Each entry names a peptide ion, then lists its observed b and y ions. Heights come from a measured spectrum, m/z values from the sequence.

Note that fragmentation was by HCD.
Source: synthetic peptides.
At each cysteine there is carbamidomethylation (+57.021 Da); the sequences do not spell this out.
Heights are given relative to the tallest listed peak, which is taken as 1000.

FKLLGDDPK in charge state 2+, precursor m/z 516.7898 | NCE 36
147.113 / 117 y1
244.166 / 1000 y2
276.171 / 163 b2
359.193 / 27 y3
389.255 / 136 b3
443.256 / 2 y8 2+
474.219 / 11 y4
502.339 / 27 b4
531.241 / 98 y5
559.360 / 10 b5
644.325 / 132 y6
674.387 / 6 b6
757.409 / 219 y7
789.414 / 54 b7
885.504 / 10 y8

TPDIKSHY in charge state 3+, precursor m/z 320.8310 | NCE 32
182.081 / 268 y1
199.108 / 130 b2
267.637 / 33 y4 2+
314.135 / 228 b3
319.140 / 1000 y2
324.179 / 203 y5 2+
381.693 / 93 y6 2+
406.172 / 915 y3
430.219 / 270 y7 2+
534.267 / 719 y4
555.314 / 5 b5
647.351 / 316 y5
762.378 / 411 y6

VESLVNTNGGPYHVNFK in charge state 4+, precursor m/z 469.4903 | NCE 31
147.113 / 637 y1
229.118 / 321 b2
294.181 / 854 y2
322.679 / 229 y5 2+
408.224 / 512 y3
429.234 / 665 b4
452.737 / 831 y7 2+
481.248 / 383 y8 2+
507.293 / 563 y4
509.759 / 1000 y9 2+
528.303 / 301 b5
566.780 / 493 y10 2+
644.352 / 735 y5
807.415 / 251 y6
904.468 / 245 y7

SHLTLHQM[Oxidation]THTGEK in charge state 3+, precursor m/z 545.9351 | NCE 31
147.113 / 409 y1
225.098 / 752 b2
333.177 / 205 y3
338.182 / 188 b3
345.190 / 47 b6 2+
409.219 / 58 b7 2+
434.225 / 176 y4
439.230 / 45 b4
542.746 / 197 y9 2+
552.314 / 46 b5
599.288 / 63 y10 2+
649.812 / 324 y11 2+
672.331 / 55 y6
689.373 / 59 b6
706.354 / 1000 y12 2+
947.425 / 72 y8

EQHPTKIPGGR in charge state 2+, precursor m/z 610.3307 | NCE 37
175.119 / 100 y1
386.215 / 282 y4
395.167 / 240 b3
413.251 / 73 y8 2+
481.780 / 63 y9 2+
499.299 / 57 y5
627.394 / 53 y6
728.441 / 133 y7
825.494 / 1000 y8
962.553 / 58 y9